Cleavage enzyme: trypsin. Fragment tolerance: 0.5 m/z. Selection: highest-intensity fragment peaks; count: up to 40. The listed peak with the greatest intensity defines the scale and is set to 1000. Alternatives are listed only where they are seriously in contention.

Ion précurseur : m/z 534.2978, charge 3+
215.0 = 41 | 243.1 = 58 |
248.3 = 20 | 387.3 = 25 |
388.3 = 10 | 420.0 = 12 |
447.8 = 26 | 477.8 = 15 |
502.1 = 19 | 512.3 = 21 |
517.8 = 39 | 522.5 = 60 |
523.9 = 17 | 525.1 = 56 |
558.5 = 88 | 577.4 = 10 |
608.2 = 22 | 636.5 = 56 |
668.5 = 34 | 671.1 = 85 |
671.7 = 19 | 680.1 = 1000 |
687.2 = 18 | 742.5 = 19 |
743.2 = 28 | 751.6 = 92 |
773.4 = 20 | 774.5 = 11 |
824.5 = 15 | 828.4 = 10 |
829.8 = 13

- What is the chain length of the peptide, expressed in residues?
  Residues: 15.

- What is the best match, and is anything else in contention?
  VE[+14.0157]SGVLTKPVEAETK (prob. 0.90)

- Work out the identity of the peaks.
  [(215.0, "a2"), (243.1, "b2"), (558.5, "y10^2+"), (608.2, "y11^2+"), (636.5, "y12^2+"), (668.5, "b13-18^2+"), (671.1, "y13-18^2+"), (680.1, "y13^2+"), (751.6, "y14^2+"), (773.4, "y7"), (774.5, "y7 isotope")]

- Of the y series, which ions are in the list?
  y7, y10, y11, y12, y13 and y14.